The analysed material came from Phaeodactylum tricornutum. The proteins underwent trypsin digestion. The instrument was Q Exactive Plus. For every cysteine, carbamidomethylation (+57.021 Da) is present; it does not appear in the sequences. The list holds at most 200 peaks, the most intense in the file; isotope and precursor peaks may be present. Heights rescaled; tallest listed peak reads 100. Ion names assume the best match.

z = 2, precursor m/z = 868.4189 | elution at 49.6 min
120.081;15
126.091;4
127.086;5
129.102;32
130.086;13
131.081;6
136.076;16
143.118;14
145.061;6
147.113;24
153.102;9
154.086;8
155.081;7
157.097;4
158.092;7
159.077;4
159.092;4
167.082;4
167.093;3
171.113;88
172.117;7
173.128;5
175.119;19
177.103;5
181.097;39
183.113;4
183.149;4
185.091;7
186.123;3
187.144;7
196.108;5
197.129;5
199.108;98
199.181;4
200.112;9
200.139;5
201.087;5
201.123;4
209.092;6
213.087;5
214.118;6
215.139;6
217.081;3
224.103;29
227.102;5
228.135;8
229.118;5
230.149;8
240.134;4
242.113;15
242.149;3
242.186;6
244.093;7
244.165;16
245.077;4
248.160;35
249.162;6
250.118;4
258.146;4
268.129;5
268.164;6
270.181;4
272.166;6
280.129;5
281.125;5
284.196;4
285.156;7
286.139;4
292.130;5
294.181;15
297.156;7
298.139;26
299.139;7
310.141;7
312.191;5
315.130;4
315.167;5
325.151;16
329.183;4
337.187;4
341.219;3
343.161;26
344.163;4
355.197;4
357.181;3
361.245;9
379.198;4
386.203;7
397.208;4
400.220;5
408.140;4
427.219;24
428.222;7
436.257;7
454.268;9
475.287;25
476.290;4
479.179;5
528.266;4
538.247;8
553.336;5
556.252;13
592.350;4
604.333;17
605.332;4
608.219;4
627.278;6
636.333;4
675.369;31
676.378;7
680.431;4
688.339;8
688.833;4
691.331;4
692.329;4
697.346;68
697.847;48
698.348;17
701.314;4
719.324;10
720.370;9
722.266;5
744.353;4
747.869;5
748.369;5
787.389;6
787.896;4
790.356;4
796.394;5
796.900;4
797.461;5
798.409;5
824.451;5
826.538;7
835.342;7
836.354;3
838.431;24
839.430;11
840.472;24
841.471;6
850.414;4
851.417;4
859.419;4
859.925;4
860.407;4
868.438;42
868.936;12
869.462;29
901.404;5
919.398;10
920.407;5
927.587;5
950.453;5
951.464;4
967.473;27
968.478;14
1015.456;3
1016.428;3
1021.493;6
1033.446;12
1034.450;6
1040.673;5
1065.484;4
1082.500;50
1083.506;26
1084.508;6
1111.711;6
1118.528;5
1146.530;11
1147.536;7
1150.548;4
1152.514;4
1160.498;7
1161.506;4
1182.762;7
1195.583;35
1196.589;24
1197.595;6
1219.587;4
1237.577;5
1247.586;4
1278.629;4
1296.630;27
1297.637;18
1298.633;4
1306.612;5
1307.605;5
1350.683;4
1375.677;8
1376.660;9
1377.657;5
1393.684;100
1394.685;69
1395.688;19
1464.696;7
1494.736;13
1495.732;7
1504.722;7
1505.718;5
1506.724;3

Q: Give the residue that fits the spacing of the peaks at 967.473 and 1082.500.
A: The distance between the peaks is 115.027, which fits the residue mass of aspartate (D), 115.027.

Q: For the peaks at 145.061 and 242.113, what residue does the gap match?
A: The residue mass of proline (P) is 97.053, which matches the gap of 97.052.

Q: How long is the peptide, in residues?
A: Number of residues: 16.

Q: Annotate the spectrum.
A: y1+ +K 147.113; y2+ +T 248.160; y3+ +I 361.245; y4+ +N 475.287; y5+ +E 604.333; y6+ +A 675.369; y7+ +Y 838.431; y8+ +E 967.473; y9+ +D 1082.500; y10+ +L 1195.583; y11+ +T 1296.630; y12+ +P 1393.684; y12++ 697.346; y13+ +T 1494.736; y13++ 747.869; y14++ +P 796.394; b2+ +GS 145.061; b3+ +P 242.113; b4+ +T 343.161; y1-H2O+ 129.102; y1-NH3+ 130.086; y2-H2O+ 230.149; y8-NH3+ 950.453; y11-H2O+ 1278.629; y12-H2O+ 1375.677; y12-NH3+ 1376.660; y12-H2O++ 688.339; y14-H2O++ 787.389; b3-H2O+ 224.103; b4-H2O+ 325.151; b7-H2O+ 636.333; a3+ 214.118; a4+ 315.167; parent-H2O++ 859.419; internal SP-CO 157.097; internal SP-H2O 167.082; internal PT-CO 171.113; internal PT-H2O 181.097; internal SP 185.091; internal TL-CO 187.144; internal TL-H2O 197.129; internal PT 199.108; internal NI-CO 200.139; internal AE 201.087; internal LD-CO 201.123; internal TL 215.139; internal DE-CO 217.081; internal NI 228.135; internal LD 229.118; internal EN 244.093; internal DE 245.077; internal SPT-H2O 268.129; internal SPT 286.139; internal PTL-H2O 294.181; internal PTL 312.191; internal AEN 315.130; internal NIT 329.183; internal PTPT 397.208; internal DEY 408.140; internal PTLD 427.219; internal DEYA 479.179; internal PTLDEY 719.324; immonium Y 136.076; internal PT-CO isotope 172.117; internal PT isotope 200.112; y2+ isotope 249.162; b4+ isotope 344.163; internal PTLD isotope 428.222; y4+ isotope 476.290; y5+ isotope 605.332; y6+ isotope 676.378; y12++ isotope 697.847; y12++ 2nd isotope 698.348; y13++ isotope 748.369; y14-H2O++ isotope 787.896; y14++ isotope 796.900; y7+ isotope 839.430; parent-H2O++ isotope 859.925; y8-NH3+ isotope 951.464; y8+ isotope 968.478; y9+ isotope 1083.506; y9+ 2nd isotope 1084.508; y10+ isotope 1196.589; y10+ 2nd isotope 1197.595; y11+ isotope 1297.637; y11+ 2nd isotope 1298.633; y12-NH3+ isotope 1377.657; y12+ isotope 1394.685; y12+ 2nd isotope 1395.688; y13+ isotope 1495.732

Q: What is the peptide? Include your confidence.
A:
* GSPTPTLDEYAENITK (confidence 0.90)

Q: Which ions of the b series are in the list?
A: b2, b3 and b4.